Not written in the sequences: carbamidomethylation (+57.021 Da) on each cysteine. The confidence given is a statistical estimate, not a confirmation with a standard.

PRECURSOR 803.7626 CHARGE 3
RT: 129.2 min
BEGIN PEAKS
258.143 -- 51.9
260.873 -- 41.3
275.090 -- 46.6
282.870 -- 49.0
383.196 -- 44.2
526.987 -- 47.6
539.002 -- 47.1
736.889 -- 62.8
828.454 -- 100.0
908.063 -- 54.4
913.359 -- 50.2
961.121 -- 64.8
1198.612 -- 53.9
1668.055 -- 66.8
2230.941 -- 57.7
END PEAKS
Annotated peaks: 258.143 -> b3, 828.454 -> y7, 1198.612 -> y11
Candidate: SGLANLTAELLQQGANPNLQTQK
Reliability: 60%
Alternative assignments: anything else 40%
Observed mass: 2408.266 Da

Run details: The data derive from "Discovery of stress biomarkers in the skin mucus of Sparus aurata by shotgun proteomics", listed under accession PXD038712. The biological material was derived from Sparus aurata. Recorded for this sample: material: skin mucus; treatment: hypoxia. The peptides result from digestion with trypsin. The mass spectrometer was Q Exactive.